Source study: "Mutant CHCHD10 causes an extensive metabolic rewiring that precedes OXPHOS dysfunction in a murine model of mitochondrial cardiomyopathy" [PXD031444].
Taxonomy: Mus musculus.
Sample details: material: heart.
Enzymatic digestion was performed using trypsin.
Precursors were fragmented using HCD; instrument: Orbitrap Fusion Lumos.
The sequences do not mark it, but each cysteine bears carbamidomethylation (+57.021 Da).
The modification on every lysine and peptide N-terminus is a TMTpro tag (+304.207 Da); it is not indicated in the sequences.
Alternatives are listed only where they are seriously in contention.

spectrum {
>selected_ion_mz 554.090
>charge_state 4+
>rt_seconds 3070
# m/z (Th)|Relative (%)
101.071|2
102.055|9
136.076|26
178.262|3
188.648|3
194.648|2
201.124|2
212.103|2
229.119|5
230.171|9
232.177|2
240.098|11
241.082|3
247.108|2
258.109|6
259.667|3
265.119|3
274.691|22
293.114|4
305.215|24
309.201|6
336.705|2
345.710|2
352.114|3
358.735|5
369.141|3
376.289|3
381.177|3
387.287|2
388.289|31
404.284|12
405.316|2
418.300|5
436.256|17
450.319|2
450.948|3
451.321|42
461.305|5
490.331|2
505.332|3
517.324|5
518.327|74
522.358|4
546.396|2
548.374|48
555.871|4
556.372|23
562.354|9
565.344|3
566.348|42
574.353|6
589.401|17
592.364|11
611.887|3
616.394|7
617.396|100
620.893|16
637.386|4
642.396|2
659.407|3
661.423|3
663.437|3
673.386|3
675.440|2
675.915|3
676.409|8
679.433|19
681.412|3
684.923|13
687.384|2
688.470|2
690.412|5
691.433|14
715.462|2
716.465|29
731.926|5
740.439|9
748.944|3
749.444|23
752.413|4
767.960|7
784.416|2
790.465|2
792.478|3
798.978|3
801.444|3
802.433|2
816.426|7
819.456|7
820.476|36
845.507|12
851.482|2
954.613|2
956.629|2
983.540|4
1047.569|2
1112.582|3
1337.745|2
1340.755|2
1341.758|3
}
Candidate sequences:
* VNVVEQEKIDK - 0.99
Mods: only the fixed ones
Chemical formula: C80[13C]21H172N18[15N]6O29
Calculated mass: 2212.3249 Da
Explained intensity: 59%
Cleavages seen: 10 of 10
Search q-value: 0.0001
Order not shown by the fragments: none
Peak assignments: 451.321 y1, 566.348 y2, 679.433 y3, 556.372 y4++, 620.893 y5++, 684.923 y6++, 749.444 y7++, 798.978 y8++, 404.284 b1, 518.327 b2, 617.396 b3, 716.465 b4, 845.507 b5, 767.960 b8++, 661.423 y3-H2O, 611.887 y5-H2O++, 675.915 y6-H2O++, 676.409 y6-NH3++, 740.439 y7-H2O++, 790.465 y8-NH3++, 376.289 a1, 490.331 a2, 589.401 a3, 688.470 a4, 201.124 internal VE-CO, 229.119 internal VE, 240.098 internal EQ-H2O, 258.109 internal EQ, 546.396 internal KI, 562.354 internal EK, 675.440 internal EKI, 690.412 internal QEK, 819.456 internal EQEK, 101.071 Q immonium, 102.055 E immonium, 305.215 intact tag
Probably co-isolated: MPPGEIKVDDAK/4 at m/z 553.83, with 522.358 y2, 637.386 y3, 687.384 b4, 752.413 y4, 816.426 b5, 851.482 y5